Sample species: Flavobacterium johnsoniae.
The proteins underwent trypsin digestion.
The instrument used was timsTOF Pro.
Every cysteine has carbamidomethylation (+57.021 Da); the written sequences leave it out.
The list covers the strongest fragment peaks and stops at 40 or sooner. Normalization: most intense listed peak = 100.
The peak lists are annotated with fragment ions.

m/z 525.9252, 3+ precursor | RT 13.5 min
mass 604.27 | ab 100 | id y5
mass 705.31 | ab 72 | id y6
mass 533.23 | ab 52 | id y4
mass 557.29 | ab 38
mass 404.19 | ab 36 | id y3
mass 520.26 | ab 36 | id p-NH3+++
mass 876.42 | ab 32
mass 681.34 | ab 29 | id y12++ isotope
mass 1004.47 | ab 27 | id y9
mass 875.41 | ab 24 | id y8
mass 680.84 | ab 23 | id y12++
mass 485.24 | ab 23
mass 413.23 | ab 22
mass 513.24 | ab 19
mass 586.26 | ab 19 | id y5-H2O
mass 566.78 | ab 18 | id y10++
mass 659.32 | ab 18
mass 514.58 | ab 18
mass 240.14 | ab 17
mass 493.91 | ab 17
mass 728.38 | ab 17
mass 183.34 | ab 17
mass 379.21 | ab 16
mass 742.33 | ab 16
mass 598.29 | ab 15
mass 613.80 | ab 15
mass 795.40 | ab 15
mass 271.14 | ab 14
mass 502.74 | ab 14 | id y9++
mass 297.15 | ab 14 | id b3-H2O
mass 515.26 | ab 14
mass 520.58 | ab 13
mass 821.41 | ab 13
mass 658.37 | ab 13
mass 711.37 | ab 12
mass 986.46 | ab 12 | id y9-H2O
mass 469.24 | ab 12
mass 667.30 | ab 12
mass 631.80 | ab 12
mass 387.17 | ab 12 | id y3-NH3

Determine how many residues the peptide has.
The peptide has 14 residues.

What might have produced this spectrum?
NTVEKEGLTAEDNR
Confidence: 99%
Lower-ranked matches: nothing close

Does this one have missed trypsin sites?
The chain stayed uncut after K5, which makes 1.